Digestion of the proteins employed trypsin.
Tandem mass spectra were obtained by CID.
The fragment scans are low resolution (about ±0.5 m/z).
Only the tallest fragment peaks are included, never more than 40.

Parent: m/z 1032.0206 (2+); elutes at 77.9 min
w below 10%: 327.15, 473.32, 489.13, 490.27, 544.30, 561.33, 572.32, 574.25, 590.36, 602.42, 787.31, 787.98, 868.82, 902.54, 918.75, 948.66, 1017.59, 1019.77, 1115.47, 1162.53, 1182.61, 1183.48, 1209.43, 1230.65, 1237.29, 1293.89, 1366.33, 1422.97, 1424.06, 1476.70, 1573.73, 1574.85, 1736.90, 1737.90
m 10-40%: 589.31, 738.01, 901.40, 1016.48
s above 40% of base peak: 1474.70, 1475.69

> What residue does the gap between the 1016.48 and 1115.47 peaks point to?
Difference 98.99, in line with valine (V) (residue mass 99.07).

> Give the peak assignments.
  602.42 y6
  901.40 y9 +PSD
  1016.48 y10 +D
  1115.47 y11 +V
  1230.65 y12 +D
  1474.70 y14 +PF
  738.01 y14++
  1573.73 y15 +V
  1736.90 y16 +Y
  868.82 y16++
  327.15 b3 +NLV
  490.27 b4 +Y
  589.31 b5 +V
  1162.53 b10
  473.32 b4-NH3
  572.32 b5-NH3
  561.33 a5
  590.36 b5 13C
  902.54 y9 13C
  1017.59 y10 13C
  1475.69 y14 13C
  1737.90 y16 13C

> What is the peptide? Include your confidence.
NLVYVPFDVDPSDIGDAVK (confidence 0.99)

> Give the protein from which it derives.
Multifunctional fusion protein (aroK, A0A1M5TSE4, Butyrivibrio fibrisolvens), residues 37 to 55.

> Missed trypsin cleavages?
None were missed.

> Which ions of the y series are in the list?
y6, y9, y10, y11, y12, y14, y15 and y16.

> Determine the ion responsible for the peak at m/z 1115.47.
Ion y11 is the peak at m/z 1115.47: the last 11 residues (VDPSDIGDAVK), charge 1+.